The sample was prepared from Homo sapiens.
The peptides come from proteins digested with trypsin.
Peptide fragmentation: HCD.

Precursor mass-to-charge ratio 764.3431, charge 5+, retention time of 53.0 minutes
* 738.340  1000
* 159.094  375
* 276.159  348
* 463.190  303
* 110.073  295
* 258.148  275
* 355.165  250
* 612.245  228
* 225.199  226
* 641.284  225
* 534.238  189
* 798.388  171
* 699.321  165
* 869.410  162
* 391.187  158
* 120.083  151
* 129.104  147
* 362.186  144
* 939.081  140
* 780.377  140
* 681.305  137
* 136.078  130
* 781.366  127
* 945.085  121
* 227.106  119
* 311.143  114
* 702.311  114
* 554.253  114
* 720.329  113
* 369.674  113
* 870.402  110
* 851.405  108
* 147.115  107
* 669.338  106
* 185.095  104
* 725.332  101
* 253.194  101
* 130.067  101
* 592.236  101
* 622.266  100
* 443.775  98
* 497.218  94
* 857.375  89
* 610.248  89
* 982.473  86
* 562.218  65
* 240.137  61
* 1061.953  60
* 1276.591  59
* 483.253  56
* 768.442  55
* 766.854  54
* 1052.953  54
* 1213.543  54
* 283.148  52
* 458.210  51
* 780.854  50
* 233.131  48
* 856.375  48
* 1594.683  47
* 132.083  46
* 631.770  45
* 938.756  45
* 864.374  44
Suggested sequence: (ac)-ELHGDFVAPEQLWPYGEDVPFHDDLMPSYDEK, probable
Monoisotopic mass: 3816.6930 Da; Bond coverage: 8 of 31; From protein: Protein O-mannose kinase (POMK, Q9H5K3); Residues: 248-279; Species: Homo sapiens; Precursor neutral mass: 3816.679 Da; Residues whose order the peaks leave open: E1-H22, L25-M26
Peak annotations: y6 738.340, Imm-W 159.094, y2 276.159, PSYD internal 463.190, Imm-H 110.073, y2-H2O 258.148, PEQ internal 355.165, PFHDD internal 612.245, y5 641.284, b22+++ 869.410, y3 391.187, Imm-F 120.083, y1-H2O 129.104, Imm-Y 136.078, PE internal 227.106, y4 554.253, y6-H2O 720.329, y6++ 369.674, y1 147.115, PS internal 185.095, PFHDDL internal 725.332, PSYDE internal 592.236, PFHD internal 497.218, y8 982.473, PYGED internal 562.218